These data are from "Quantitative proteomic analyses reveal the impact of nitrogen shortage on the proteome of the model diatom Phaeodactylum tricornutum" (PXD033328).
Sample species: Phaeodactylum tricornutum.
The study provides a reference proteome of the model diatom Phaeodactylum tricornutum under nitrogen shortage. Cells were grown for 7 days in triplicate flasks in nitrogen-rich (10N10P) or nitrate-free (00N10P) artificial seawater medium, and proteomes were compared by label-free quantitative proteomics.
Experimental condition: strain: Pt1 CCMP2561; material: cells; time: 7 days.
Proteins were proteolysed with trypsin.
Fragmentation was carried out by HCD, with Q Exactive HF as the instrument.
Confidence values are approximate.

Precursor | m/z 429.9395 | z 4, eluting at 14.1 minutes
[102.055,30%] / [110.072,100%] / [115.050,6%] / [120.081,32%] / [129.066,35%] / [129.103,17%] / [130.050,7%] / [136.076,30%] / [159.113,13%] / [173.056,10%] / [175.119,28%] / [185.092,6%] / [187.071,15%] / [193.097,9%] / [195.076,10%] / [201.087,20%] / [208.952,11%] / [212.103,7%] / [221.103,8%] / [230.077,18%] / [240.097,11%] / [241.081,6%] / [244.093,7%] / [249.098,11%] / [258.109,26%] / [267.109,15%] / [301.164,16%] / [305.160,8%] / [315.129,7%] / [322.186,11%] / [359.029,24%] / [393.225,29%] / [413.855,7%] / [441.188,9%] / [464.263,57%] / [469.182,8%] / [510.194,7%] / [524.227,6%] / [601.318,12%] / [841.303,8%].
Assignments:
102.055	a1
110.072	imm H
120.081	imm F
136.076	imm Y
175.119	y1
240.097	b2-H2O
241.081	b2-NH3
244.093	int QD
249.098	int HE-H2O
258.109	b2
267.109	int HE
301.164	y5^2
305.160	y2-NH3
315.129	b3
322.186	y2
393.225	y3
413.855	y10^3
464.263	y4
510.194	int HEQD
601.318	y5
Peptide: EQGYHEQDEHAAFR - 0.99
Mods: none
Molecular formula: C73H101N23O26
Share of listed intensity explained: 64%
Bond coverage: 8 of 13
Source protein: Protein transport protein SEC23 (Sec23, B7FP49)
Protein's organism: Phaeodactylum tricornutum
Residues whose order the peaks leave open: E1-Q2, H5-E9